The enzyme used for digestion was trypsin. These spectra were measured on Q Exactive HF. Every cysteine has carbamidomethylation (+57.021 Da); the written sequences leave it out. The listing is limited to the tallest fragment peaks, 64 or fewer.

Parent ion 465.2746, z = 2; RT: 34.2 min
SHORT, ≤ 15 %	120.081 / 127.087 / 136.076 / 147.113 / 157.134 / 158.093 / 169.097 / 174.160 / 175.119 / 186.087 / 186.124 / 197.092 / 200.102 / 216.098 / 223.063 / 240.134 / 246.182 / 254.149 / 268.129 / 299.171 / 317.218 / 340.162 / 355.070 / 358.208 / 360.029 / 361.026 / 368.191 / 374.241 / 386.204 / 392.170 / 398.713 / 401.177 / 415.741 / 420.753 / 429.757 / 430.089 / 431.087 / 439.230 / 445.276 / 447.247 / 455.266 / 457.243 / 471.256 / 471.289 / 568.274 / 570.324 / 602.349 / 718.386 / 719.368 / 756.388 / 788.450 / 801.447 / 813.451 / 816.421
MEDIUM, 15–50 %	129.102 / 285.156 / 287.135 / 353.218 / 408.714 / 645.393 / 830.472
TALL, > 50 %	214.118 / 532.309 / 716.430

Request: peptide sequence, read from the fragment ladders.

In neutral form, the 2+ precursor at m/z 465.2746 has a mass of 928.535 Da.

Starting from water plus a proton (19.018), the y series reads from the C-terminus:
y1 147.113: +128.095 = K
y2 246.182: +99.069 = V
y3 317.218: +71.036 = A
y4 374.241: +57.023 = G
y5 445.276: +71.035 = A
y6 532.309: +87.033 = S
y7 645.393: +113.084 = L/I
y8 716.430: +71.037 = A
y9 830.472: +114.042 = N
What remains between the final y ion and the whole peptide (MH+)? 99.07 = V

We read the b series from the N-terminus, starting from a proton (1.007):
b2 214.118: +213.111 = possibly G + R, or N + V
b3 285.156: +71.038 = A

The spectrum matches VNAISAGAVK, whose calculated mass is 928.534 Da. The masses do not tell L from I, so that choice is not read from the ladders.

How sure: 99%
Identified fragments:
- 532.309: y6
- 716.430: y8
- 214.118: b2
- 645.393: y7
- 285.156: b3
- 129.102: y1-H2O
- 830.472: y9
- 287.135: int(SAGA)
- 197.092: b2-NH3
- 374.241: y4
- 386.204: int(NAIS)
- 246.182: y2
- 445.276: y5
- 158.093: int(NA-CO)
- 186.087: int(NA)
- 147.113: y1
- 186.124: a2
- 813.451: y9-NH3
- 317.218: y3
- 415.741: y9^2
- 216.098: int(SAG)
- 200.102: int(AGA)
- 299.171: int(NAI)
- 268.129: b3-NH3